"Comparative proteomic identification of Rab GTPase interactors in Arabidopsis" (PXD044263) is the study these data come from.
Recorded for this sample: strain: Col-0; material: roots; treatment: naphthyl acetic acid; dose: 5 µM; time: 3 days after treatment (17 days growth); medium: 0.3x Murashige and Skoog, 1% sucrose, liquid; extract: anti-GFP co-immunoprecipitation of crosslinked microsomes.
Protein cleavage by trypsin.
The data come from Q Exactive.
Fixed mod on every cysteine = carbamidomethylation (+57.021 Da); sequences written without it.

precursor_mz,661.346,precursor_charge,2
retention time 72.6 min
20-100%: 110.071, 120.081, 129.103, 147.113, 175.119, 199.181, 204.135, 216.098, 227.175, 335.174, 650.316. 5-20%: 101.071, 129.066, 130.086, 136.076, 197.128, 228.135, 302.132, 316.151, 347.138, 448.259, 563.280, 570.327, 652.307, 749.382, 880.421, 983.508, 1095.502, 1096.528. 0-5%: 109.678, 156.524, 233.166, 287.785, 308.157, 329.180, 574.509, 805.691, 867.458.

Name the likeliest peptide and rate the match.
LITNMVSDIMGK, probability 0.99

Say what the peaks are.
y1-H2O: 129.103
y1-NH3: 130.086
y1: 147.113
a2: 199.181
y2: 204.135
int(TN): 216.098
b2: 227.175
int(VSD): 302.132
int(SDI): 316.151
int(ITN): 329.180
y3: 335.174
int(TNM): 347.138
y4: 448.259
y5: 563.280
y6: 650.316
y7: 749.382
y8: 880.421
y10: 1095.502

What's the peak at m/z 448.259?
m/z 448.259 is y4: the last 4 residues (IMGK), charge 1+.

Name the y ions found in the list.
y1, y2, y3, y4, y5, y6, y7, y8 and y10.

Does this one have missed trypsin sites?
Zero missed sites.

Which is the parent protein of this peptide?
Cytochrome P450 71A16 (CYP71A16, Q9FH66), residues 174 to 185 (other genes whose proteins hold it: 4).